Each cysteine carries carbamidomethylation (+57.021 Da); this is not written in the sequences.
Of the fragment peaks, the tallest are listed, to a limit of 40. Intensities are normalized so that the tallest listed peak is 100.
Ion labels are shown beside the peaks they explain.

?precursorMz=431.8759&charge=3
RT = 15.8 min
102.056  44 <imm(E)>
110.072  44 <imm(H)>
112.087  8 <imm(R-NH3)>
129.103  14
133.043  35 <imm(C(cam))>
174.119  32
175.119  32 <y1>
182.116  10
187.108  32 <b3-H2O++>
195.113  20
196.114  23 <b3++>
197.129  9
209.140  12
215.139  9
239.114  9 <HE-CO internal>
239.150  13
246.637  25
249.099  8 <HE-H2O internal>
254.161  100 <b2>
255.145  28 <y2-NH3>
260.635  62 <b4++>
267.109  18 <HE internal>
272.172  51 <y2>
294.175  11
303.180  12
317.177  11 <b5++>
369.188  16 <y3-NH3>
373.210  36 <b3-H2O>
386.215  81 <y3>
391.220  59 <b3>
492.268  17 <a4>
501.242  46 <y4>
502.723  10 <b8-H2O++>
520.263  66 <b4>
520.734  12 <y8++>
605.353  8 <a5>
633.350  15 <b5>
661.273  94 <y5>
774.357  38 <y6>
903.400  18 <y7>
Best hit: RPHELCDNPR
Match confidence: very high
Competing matches: none
Modifications: only the fixed ones; Matched intensity: 86%; Observed mass: 1292.606 Da; Order not shown by the fragments: R1-P2

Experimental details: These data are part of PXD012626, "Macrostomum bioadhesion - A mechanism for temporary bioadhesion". Sample: Macrostomum lignano. Experimental condition: strain: DV1; material: tail tissue; extract: deglycosylated. Digestion: trypsin. Instrument: Q Exactive (fragmentation by HCD).